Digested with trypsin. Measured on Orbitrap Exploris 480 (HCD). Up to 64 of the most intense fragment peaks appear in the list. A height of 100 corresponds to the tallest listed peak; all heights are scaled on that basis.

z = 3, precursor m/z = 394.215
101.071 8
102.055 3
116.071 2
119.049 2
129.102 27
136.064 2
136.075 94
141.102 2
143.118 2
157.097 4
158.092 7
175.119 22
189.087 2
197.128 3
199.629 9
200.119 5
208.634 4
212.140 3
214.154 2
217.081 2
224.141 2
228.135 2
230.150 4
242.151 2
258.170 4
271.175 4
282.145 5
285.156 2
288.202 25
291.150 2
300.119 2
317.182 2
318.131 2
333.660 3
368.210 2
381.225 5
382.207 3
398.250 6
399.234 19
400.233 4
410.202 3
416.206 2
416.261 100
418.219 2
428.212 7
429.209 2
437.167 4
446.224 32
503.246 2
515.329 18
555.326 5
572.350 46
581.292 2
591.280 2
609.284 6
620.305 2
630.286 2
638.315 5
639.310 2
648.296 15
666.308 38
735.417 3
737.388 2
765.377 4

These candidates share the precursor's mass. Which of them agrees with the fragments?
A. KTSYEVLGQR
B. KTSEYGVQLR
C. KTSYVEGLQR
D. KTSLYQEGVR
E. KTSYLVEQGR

B
How many b and y ions does each candidate match? 5 for A, 16 for B, 6 for C, 3 for D and 3 for E.

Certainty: near certain
Assigned peaks: immonium Q (101.071) | immonium E (102.055) | internal GV-CO (129.102) | immonium Y (136.075) | internal GV (157.097) | y1-NH3 (158.092) | y1 (175.119) | internal TS (189.087) | y3-NH3 2+ (200.119) | y3 2+ (208.634) | b2-H2O (212.140) | internal QL-CO (214.154) | internal SE (217.081) | internal VQ (228.135) | b2 (230.150) | internal QL (242.151) | y4 2+ (258.170) | y2-NH3 (271.175) | internal GVQ (285.156) | y2 (288.202) | internal TSE-H2O (300.119) | b3 (317.182) | internal TSE (318.131) | b6 2+ (333.660) | y6 2+ (368.210) | y3-H2O (398.250) | y3-NH3 (399.234) | y3 (416.261) | b4-H2O (428.212) | internal SEYG (437.167) | b4 (446.224) | y4 (515.329) | y5-NH3 (555.326) | y5 (572.350) | a5 (581.292) | b5-H2O (591.280) | b5 (609.284) | a6 (638.315) | b6-H2O (648.296) | b6 (666.308) | y6 (735.417) | b7 (765.377)